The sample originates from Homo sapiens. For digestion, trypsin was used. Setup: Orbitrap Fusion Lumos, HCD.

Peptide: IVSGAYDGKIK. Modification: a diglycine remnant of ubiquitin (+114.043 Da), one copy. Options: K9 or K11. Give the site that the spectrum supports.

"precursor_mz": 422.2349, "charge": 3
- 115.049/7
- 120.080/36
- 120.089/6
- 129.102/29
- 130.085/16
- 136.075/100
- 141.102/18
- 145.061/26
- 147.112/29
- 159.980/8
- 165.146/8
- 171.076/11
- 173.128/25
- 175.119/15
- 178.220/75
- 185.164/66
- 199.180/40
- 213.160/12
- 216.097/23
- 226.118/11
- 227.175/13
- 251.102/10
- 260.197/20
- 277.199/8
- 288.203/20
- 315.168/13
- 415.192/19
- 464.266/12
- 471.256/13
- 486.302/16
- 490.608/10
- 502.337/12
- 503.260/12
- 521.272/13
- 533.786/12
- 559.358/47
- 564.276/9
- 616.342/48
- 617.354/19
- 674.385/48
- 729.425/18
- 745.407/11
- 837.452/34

site: K9 | peptide: IVSGAYDGK[GG]IK. y1 at 147.112, y2 at 260.197 and b9(2+) at 503.260 will fit K9 but will not fit K11.

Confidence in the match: almost certain
Fragment assignments:
129.102,y1-H2O
130.085,y1-NH3
136.075,imm Y
147.112,y1
185.164,a2
213.160,b2
216.097,int(SGA)
260.197,y2
315.168,int(VSGA)
415.192,int(DGK[GG])
502.337,y3
503.260,b9(2+)
559.358,y4
674.385,y5
837.452,y6